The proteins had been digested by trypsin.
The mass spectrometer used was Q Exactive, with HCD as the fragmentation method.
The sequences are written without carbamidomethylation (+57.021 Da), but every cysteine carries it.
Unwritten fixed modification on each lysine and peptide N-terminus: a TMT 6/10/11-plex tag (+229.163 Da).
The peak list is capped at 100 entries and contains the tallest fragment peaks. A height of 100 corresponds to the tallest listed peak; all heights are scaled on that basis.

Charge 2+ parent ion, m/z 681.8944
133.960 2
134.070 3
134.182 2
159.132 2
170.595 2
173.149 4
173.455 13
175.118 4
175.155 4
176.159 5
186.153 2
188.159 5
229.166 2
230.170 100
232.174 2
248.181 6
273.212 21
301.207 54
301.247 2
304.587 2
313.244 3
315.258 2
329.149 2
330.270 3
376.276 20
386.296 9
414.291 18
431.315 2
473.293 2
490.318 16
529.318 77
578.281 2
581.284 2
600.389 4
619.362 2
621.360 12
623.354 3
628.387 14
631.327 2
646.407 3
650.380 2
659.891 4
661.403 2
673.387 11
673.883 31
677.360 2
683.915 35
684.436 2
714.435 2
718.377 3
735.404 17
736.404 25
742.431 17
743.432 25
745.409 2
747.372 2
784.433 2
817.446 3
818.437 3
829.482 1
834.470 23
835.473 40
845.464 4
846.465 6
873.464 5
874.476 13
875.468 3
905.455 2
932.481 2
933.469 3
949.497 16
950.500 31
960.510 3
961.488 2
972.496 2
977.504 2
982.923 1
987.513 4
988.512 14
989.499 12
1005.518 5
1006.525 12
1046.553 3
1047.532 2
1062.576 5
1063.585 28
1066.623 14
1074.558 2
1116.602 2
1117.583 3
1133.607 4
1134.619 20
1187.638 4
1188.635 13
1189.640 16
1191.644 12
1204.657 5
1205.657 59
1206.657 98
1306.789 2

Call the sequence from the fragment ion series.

From precursor m/z 681.8944 and charge 2+, the neutral mass comes to 1361.774 Da.

y ladder from the C-terminus, baseline water + proton = 19.018:
y1 376.276: +357.258 = K(+229.16)
y2 490.318: +114.042 = N
y3 621.360: +131.042 = M
y4 735.404: +114.044 = N
y5 834.470: +99.066 = V
y6 949.497: +115.027 = D
y7 1062.576: +113.079 = L/I
Mass difference, last y ion to MH+: 300.21 = A with the terminal +229.16

Series: b; read from: N-terminus; start: a proton (1.007):
b1 301.207: +300.200 = A with the terminal +229.16
b2 414.291: +113.084 = L/I
b3 529.318: +115.027 = D
b4 628.387: +99.069 = V
b5 742.431: +114.044 = N
b6 873.464: +131.033 = M
b7 987.513: +114.049 = N
Subtract the last b ion from the whole peptide (MH+, less water): 357.26 = K(+229.16)

The assignment is AIDVNMNK, and calculation gives its mass as 1361.774 Da. The ladders do not distinguish L from I.

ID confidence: high, 99%
Peak identities: intact tag = 230.170, a1 = 273.212, b1 = 301.207, y1 = 376.276, a2 = 386.296, b2 = 414.291, y2-NH3 = 473.293, y2 = 490.318, b3 = 529.318, a4 = 600.389, y3 = 621.360, b4 = 628.387, parent-NH3^2 = 673.387, a5 = 714.435, y4-NH3 = 718.377, y4 = 735.404, b5 = 742.431, y5-NH3 = 817.446, y5 = 834.470, b6 = 873.464, y6 = 949.497, b7 = 987.513, y7 = 1062.576